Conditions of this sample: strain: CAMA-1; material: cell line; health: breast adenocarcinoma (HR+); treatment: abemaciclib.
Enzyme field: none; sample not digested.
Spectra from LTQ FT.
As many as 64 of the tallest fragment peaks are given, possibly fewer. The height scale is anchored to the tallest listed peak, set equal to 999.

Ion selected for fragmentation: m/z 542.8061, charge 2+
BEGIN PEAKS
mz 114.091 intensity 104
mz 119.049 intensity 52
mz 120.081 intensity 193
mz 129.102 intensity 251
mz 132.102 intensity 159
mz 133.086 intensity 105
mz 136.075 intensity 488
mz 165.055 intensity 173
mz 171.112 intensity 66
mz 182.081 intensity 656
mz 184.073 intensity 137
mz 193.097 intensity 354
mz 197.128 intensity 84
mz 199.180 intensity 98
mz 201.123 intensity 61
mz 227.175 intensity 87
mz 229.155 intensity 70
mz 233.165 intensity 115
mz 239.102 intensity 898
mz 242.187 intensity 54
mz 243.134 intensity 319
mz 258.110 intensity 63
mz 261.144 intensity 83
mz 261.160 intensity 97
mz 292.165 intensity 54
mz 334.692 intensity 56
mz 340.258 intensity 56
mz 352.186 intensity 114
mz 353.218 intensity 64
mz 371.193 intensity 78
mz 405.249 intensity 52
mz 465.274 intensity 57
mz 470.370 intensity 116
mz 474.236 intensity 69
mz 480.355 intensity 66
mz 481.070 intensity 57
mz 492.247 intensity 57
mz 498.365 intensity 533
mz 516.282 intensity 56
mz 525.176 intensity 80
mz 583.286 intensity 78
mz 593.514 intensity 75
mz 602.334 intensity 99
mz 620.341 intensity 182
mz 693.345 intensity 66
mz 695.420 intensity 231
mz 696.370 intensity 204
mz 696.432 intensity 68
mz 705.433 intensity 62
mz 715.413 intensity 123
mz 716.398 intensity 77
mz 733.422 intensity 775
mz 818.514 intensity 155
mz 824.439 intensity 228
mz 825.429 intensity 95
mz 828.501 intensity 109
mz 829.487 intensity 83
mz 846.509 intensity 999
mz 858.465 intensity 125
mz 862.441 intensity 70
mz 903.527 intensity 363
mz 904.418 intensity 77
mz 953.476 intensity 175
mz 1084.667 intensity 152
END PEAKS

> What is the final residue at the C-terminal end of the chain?
Y = tyrosine.

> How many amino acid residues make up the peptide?
Residue count: 9.

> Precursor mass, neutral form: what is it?
1083.598 Da, where the mass equals 2 times (m/z − 1.00728).

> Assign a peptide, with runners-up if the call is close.
KLYQSIIGY
Reliability: almost certain, 99%

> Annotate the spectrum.
* 136.075 = immonium Y
* 171.112 = internal-IG
* 182.081 = y1
* 199.180 = internal-II-CO
* 201.123 = internal-SI
* 227.175 = internal-II
* 239.102 = y2
* 242.187 = b2
* 352.186 = y3
* 405.249 = b3
* 465.274 = y4
* 492.247 = internal-LYQS
* 516.282 = b4-NH3
* 602.334 = b5-H2O
* 620.341 = b5
* 705.433 = a6
* 715.413 = b6-H2O
* 716.398 = b6-NH3
* 733.422 = b6
* 818.514 = a7
* 828.501 = b7-H2O
* 829.487 = b7-NH3
* 846.509 = b7
* 903.527 = b8

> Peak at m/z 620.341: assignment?
That peak, m/z 620.341, is b5: the first 5 residues (KLYQS), charge 1+.

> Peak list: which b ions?
b2, b3, b5, b6, b7 and b8.